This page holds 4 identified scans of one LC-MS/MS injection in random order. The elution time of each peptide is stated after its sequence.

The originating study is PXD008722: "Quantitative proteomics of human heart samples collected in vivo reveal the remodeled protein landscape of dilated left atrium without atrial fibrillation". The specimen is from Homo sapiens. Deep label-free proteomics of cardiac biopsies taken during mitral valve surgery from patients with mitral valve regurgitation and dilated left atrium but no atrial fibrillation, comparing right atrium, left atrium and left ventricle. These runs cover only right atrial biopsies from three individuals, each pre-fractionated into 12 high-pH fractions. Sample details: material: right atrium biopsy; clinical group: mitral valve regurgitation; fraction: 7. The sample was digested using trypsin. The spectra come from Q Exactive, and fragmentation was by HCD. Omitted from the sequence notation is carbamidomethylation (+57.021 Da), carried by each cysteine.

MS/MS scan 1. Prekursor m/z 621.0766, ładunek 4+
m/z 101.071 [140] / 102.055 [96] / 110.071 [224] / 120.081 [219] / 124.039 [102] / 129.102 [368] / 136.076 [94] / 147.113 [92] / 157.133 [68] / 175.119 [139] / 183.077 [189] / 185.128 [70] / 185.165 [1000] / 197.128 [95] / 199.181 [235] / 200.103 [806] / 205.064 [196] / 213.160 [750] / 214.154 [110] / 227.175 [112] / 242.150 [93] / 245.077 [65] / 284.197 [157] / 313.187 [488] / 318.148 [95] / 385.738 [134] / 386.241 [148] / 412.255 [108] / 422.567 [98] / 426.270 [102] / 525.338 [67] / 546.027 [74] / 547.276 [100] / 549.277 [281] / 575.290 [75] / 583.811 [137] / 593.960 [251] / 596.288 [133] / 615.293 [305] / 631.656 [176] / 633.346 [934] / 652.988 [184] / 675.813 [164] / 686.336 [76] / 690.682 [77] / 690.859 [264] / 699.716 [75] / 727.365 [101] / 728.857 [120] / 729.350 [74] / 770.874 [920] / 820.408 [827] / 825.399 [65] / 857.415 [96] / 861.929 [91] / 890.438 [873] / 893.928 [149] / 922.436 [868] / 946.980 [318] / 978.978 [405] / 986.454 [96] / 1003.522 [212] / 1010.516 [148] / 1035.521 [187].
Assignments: 175.119 y1 +R, 549.277 y4 +PNY, 686.336 y5 +H, 1010.516 y8 +PQV, 583.811 y9++ +R, 633.346 y10++ +V, 422.567 y10+++, 690.859 y11++ +D, 770.874 y12++ +C, 820.408 y13++ +V, 547.276 y13+++, 893.928 y14++ +M(+15.99), 596.288 y14+++, 922.436 y15++ +G, 615.293 y15+++, 978.978 y16++ +L, 652.988 y16+++, 1035.521 y17++ +L, 690.682 y17+++, 213.160 b2 +VL, 284.197 b3 +A, 412.255 b4 +Q, 525.338 b5 +L, 861.929 y14-CH4SO++, 890.438 y15-CH4SO++, 946.980 y16-CH4SO++, 1003.522 y17-CH4SO++, 185.165 a2, 157.133 int(LA-CO), 185.128 int(LA), 199.181 int(LL-CO), 200.103 int(AQ), 205.064 int(GM(+15.99)), 214.154 int(QL-CO), 227.175 int(LL), 242.150 int(QL), 313.187 int(LAQ), 318.148 int(LGM(+15.99)), 426.270 int(LAQL), 101.071 imm(Q), 110.071 imm(H), 136.076 imm(Y)
Proposed peptide: VLAQLLGM(+15.99)VCDVRPQVHPNYR
Probability correct: 0.99
RT: 47.8 min

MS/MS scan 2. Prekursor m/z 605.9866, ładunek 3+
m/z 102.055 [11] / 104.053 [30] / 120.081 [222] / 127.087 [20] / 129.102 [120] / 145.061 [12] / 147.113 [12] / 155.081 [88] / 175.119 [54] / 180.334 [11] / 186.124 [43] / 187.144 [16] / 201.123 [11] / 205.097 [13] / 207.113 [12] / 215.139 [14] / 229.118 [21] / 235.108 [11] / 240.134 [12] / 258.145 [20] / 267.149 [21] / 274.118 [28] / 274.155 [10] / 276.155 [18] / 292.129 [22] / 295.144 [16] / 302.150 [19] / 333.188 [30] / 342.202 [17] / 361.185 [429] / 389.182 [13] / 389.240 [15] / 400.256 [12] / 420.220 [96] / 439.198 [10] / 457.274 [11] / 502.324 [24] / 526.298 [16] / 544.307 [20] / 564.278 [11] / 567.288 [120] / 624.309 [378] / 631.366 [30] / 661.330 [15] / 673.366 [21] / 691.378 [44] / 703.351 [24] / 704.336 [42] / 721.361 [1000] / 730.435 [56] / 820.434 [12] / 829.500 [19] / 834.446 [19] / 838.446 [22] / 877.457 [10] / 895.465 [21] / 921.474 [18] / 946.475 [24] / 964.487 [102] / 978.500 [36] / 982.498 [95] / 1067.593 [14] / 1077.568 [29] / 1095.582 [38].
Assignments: 175.119 y1 +R, 333.188 y3 +SA, 420.220 y4 +S, 567.288 y5 +F, 624.309 y6 +G, 721.361 y7 +P, 361.185 y7++, 834.446 y8 +L, 921.474 y9 +S, 978.500 y10 +G, 186.124 b2 +GK, 400.256 b4 +TL, 457.274 b5 +G, 544.307 b6 +S, 691.378 b7 +F, 838.446 b8 +F, 895.465 b9 +G, 982.498 b10 +S, 1095.582 b11 +L, 703.351 y7-H2O, 704.336 y7-NH3, 526.298 b6-H2O, 673.366 b7-H2O, 820.434 b8-H2O, 877.457 b9-H2O, 964.487 b10-H2O, 1077.568 b11-H2O, 1067.593 a11, 127.087 int(PG-CO), 145.061 int(GS), 155.081 int(PG), 187.144 int(TL-CO), 201.123 int(SL), 205.097 int(FG), 207.113 int(SF-CO), 215.139 int(TL), 235.108 int(SF), 240.134 int(LGS-H2O), 258.145 int(LGS), 267.149 int(FF-CO), 274.118 int(GSF-H2O), 292.129 int(GSF), 295.144 int(FF), 302.150 int(PGF), 389.182 int(PGFS), 439.198 int(GSFF), 120.081 imm(F)
Proposed peptide: GKTLGSFFGSLPGFSSAR
Probability correct: 0.99
RT: 53.4 min

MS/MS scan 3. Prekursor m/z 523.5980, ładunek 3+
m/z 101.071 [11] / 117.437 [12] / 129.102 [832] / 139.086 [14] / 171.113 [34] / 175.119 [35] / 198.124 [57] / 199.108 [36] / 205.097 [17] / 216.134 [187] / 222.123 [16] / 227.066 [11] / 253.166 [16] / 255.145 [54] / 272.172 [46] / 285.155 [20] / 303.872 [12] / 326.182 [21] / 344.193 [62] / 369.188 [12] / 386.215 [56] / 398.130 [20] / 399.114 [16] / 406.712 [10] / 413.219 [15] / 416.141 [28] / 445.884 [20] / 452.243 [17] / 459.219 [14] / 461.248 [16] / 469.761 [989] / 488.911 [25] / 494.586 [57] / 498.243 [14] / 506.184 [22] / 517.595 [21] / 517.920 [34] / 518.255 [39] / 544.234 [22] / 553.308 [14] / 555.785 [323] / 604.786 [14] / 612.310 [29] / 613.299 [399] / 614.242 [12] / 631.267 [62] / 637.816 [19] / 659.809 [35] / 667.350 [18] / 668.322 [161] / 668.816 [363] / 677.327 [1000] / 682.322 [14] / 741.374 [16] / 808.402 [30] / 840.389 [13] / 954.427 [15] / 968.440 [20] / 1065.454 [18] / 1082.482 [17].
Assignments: 175.119 y1 +R, 272.172 y2 +P, 386.215 y3 +N, 612.310 y5 +PE, 413.219 y7++ +RG, 469.761 y8++ +L, 555.785 y10++ +GD, 613.299 y11++ +D, 677.327 y12++ +Q, 741.374 y13++ +K, 494.586 y13+++, 216.134 b2 +SK, 344.193 b3 +Q, 459.219 b4 +D, 631.267 b6 +GD, 255.145 y2-NH3, 369.188 y3-NH3, 808.402 y7-NH3, 461.248 y8-NH3++, 604.786 y11-NH3++, 668.322 y12-H2O++, 668.816 y12-NH3++, 198.124 b2-H2O, 199.108 b2-NH3, 326.182 b3-H2O, 614.242 b6-NH3, 517.595 precursor-H2O+++, 517.920 precursor-NH3+++, 416.141 int(QDGD), 101.071 imm(Q), 518.255 precursor-NH3+++ isotope
Proposed peptide: SKQDGDLRGPENPR
Probability correct: 0.99
RT: 9.7 min

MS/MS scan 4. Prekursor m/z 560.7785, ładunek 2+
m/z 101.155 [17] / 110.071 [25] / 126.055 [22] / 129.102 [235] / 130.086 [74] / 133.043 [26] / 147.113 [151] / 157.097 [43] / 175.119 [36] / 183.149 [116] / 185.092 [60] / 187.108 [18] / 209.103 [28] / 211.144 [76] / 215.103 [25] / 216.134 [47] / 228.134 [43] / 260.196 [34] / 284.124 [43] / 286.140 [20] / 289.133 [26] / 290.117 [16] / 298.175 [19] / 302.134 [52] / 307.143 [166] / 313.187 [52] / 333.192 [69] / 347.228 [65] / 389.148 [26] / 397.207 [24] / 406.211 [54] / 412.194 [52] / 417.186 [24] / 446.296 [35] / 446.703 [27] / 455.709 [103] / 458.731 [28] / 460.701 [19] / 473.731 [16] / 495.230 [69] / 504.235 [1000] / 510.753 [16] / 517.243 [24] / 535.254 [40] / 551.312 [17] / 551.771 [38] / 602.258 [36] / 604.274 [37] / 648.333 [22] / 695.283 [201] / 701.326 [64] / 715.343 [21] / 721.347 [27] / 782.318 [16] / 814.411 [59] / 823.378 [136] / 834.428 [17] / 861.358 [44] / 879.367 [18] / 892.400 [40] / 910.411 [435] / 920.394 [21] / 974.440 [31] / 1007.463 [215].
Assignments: 147.113 y1 +K, 307.143 y2 +C, 406.211 y3 +V, 535.254 y4 +E, 695.283 y5 +C, 823.378 y6 +K, 412.194 y6++, 910.411 y7 +S, 455.709 y7++, 1007.463 y8 +P, 504.235 y8++, 211.144 b2 +LP, 298.175 b3 +S, 715.343 b6 +KCE, 814.411 b7 +V, 974.440 b8 +C, 129.102 y1-H2O, 130.086 y1-NH3, 289.133 y2-H2O, 290.117 y2-NH3, 517.243 y4-H2O, 892.400 y7-H2O, 446.703 y7-H2O++, 495.230 y8-H2O++, 183.149 a2, 551.771 precursor-H2O++, 157.097 int(PS-CO), 185.092 int(PS), 216.134 int(SK), 313.187 int(PSK), 389.148 int(CEV), 602.258 int(PSKCE), 701.326 int(PSKCEV), 133.043 imm(C(cam))
Proposed peptide: LPSKCEVCK
Probability correct: 0.99
RT: 9.9 min